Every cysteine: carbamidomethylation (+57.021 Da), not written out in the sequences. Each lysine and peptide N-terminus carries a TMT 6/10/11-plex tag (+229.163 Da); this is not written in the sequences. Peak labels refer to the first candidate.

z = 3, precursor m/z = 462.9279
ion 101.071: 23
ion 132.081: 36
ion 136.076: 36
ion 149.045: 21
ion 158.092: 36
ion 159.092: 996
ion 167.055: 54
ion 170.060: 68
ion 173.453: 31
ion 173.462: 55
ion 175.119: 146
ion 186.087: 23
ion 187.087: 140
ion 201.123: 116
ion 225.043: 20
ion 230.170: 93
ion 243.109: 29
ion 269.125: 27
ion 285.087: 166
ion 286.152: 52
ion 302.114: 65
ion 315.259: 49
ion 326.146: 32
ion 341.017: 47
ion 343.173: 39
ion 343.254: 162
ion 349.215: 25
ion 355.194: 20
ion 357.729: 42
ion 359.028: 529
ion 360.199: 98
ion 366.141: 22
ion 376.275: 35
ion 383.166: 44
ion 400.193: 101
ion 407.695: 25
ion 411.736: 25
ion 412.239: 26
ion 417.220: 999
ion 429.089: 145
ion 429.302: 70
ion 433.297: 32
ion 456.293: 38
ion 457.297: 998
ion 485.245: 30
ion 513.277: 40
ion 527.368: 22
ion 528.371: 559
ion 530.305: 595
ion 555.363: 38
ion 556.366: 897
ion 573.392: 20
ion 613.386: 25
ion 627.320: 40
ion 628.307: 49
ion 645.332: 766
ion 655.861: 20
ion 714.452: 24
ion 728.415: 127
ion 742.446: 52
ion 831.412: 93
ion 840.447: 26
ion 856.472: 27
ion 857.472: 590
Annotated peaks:
175.119 → y1
360.199 → y3
417.220 → y4
530.305 → y5
645.332 → y6
831.412 → y7
343.254 → b1
457.297 → b2
556.366 → b3
742.446 → b4
857.472 → b5
158.092 → y1-NH3
286.152 → y2-NH3
343.173 → y3-NH3
400.193 → y4-NH3
513.277 → y5-NH3
627.320 → y6-H2O
628.307 → y6-NH3
407.695 → y7-NH3²⁺
840.447 → b5-NH3
315.259 → a1
429.302 → a2
528.371 → a3
714.452 → a4
186.087 → GQ internal
243.109 → GGQ internal
302.114 → WD internal
101.071 → immonium Q
159.092 → immonium W
230.170 → intact tag
Sequences that fit:
- LNVWDIGGQR [99%]
Formula: C59[13C]4H100N17[15N]O17
Monoisotopic mass: 1385.7618 Da
Explained intensity: 78%
Bonds covered: 8 of 9
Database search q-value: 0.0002
Protein: ADP-ribosylation factor-like protein 3 (ARL3, P36405)
Position in protein: 63-72
Stretches of unproven order: G8-Q9

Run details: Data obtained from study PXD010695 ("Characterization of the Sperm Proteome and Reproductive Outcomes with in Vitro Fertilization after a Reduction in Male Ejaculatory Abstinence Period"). Organism: Homo sapiens. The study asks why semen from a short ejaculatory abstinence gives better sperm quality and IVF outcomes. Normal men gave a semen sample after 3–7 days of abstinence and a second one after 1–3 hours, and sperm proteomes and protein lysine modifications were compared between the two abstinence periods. Sample details: material: sperm from semen; clinical group: normal. Enzyme used for proteolysis: trypsin. Instrument and fragmentation method: Orbitrap Fusion, HCD.